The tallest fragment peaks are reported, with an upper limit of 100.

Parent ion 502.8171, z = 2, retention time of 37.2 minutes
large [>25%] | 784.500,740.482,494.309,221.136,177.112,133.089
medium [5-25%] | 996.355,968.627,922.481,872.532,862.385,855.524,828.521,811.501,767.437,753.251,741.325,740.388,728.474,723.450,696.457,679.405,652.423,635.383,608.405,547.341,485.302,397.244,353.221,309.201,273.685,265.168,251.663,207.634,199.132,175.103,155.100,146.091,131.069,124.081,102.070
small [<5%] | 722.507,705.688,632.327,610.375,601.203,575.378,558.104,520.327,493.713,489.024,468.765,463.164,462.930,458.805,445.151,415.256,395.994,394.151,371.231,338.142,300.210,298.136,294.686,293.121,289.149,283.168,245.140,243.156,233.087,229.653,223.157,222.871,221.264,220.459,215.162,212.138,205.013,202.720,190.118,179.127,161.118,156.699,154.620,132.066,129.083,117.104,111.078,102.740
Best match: no reliable match
Observed mass: 1003.620 Da

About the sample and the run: organism=Homo sapiens. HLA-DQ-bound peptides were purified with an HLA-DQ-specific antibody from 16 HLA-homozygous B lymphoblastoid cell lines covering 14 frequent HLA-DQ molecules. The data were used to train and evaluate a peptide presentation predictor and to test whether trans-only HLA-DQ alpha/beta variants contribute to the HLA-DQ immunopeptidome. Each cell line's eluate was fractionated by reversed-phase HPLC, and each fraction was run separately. No protease digestion was performed before the peptides were measured. Measurements were performed with TripleTOF 5600 as the instrument.